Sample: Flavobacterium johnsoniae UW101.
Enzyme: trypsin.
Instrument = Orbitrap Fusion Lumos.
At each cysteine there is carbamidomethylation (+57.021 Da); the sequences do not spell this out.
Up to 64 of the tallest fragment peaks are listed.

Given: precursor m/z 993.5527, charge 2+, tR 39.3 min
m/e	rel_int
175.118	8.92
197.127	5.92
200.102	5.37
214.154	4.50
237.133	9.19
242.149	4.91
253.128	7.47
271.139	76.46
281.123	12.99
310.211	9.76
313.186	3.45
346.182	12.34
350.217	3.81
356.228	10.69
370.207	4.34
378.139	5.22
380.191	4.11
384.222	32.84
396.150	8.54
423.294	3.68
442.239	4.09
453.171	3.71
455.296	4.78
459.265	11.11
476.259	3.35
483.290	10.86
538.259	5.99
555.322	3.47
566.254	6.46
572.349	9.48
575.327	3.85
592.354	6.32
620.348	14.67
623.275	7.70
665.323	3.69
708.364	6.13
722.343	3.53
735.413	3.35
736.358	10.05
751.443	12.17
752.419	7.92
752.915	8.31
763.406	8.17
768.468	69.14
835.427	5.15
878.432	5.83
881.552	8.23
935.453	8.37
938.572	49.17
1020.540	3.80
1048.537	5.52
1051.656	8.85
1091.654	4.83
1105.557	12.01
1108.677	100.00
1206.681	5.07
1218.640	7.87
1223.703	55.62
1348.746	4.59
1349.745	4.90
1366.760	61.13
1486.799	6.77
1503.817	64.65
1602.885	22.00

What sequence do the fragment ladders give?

At charge 2+, a precursor m/z of 993.5527 gives a neutral mass of 1985.091 Da.

y series (read from the C-terminus; start 19.018, water plus a proton):
y1 175.118: +156.100 = R
y3 346.182: +171.064 = a gap consistent with G + N
y4 459.265: +113.083 = L/I
y5 572.349: +113.084 = L/I
y7 768.468: +196.119 = a gap consistent with P + V
y8 881.552: +113.084 = L/I
y9 938.572: +57.020 = G
y10 1051.656: +113.084 = L/I
y11 1108.677: +57.021 = G
y12 1223.703: +115.026 = D
y13 1366.760: +143.057 = E(+14.02)
y14 1503.817: +137.057 = H
y15 1602.885: +99.068 = V
How far from the last y ion to MH+? 383.21 = a gap that this step does not resolve

From a start of one proton (1.007), the b ions read from the N-terminal end:
b(n) 271.139: +270.132 = a gap consistent with N + R
b(n) 384.222: +113.083 = L/I
b(n) 483.290: +99.068 = V
b(n) 620.348: +137.058 = H
b(n) 763.406: +143.058 = E(+14.02)
b(n) 878.432: +115.026 = D
b(n) 935.453: +57.021 = G
b(n) 1048.537: +113.084 = L/I
b(n) 1105.557: +57.020 = G
b(n) 1218.640: +113.083 = L/I

The steps fix [270.132]LVHE[+14.0157]DGLGL[196.119]LL[171.064]R, where a mass stands for residues that they leave open. L = Leu or Ile.

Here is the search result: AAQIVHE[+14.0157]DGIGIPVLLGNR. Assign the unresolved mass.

AAQ weighs 270.133, for the gap of 270.132.
PV weighs 196.121, for the gap of 196.119.
GN weighs 171.064, for the gap of 171.064.
Peptide mass: 1985.106 Da (calculated).

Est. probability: 90%
Peak assignments: 175.118 (y1), 346.182 (y3), 459.265 (y4), 572.349 (y5), 768.468 (y7), 881.552 (y8), 938.572 (y9), 1051.656 (y10), 1108.677 (y11), 1223.703 (y12), 1366.760 (y13), 1503.817 (y14), 752.419 (y14++), 1602.885 (y15), 271.139 (b3), 384.222 (b4), 483.290 (b5), 620.348 (b6), 763.406 (b7), 878.432 (b8), 935.453 (b9), 1048.537 (b10), 1105.557 (b11), 1218.640 (b12), 442.239 (y4-NH3), 555.322 (y5-NH3), 751.443 (y7-NH3), 1091.654 (y11-NH3), 1206.681 (y12-NH3), 1348.746 (y13-H2O), 1349.745 (y13-NH3), 1486.799 (y14-NH3), 253.128 (b3-H2O), 356.228 (a4), 455.296 (a5), 592.354 (a6), 735.413 (a7), 1020.540 (a10), 197.127 (internal PV), 200.102 (internal AQ), 214.154 (internal QI-CO), 237.133 (internal VH), 242.149 (internal QI), 281.123 (internal HE[+14.0157]), 310.211 (internal IPV), 313.186 (internal AQI), 350.217 (internal IVH), 378.139 (internal HE[+14.0157]D-H2O), 380.191 (internal VHE[+14.0157]), 396.150 (internal HE[+14.0157]D), 423.294 (internal IPVL), 453.171 (internal HE[+14.0157]DG), 752.915 (y14++ isotope)